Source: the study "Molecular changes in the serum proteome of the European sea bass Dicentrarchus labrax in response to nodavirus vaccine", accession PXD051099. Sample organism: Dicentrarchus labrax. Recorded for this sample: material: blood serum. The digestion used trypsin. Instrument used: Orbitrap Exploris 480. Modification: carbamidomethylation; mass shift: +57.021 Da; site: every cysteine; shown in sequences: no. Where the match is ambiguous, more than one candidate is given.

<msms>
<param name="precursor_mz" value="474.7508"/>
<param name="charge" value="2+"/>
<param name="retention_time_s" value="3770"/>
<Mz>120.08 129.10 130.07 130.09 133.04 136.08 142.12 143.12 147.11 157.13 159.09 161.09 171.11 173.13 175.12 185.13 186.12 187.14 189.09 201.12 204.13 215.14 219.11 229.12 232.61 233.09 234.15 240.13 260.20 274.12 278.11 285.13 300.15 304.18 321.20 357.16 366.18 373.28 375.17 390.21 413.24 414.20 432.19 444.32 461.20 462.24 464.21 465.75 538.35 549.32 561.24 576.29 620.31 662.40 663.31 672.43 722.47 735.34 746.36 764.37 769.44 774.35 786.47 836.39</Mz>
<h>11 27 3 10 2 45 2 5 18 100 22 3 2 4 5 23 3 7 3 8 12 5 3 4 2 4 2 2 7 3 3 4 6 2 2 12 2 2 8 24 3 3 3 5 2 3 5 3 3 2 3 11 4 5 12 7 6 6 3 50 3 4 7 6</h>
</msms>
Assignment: AITSWWGK (confident)
Monoisotopic mass: 947.4865 Da
Error: +0.6 ppm
Share of listed intensity explained: 61%
Bonds covered: 5 of 7
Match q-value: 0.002
Protein: Ba1 globin, like (hbba1, A0A8C4DPK7)
Termini: one end was not made by the enzyme
Peak labels:
129.10 y_1-H2O
130.09 y_1-NH3
147.11 y_1
157.13 a_2
159.09 Imm-W
161.09 internal-TS-CO
185.13 b_2
186.12 y_2-H2O
187.14 internal-IT-CO
189.09 internal-TS
204.13 y_2
215.14 internal-IT
274.12 internal-SW
357.16 internal-TSW-H2O
375.17 internal-TSW
390.21 y_3
465.75 precursor-H2O 2+
561.24 internal-TSWW
576.29 y_4
746.36 y_6-H2O
764.37 y_6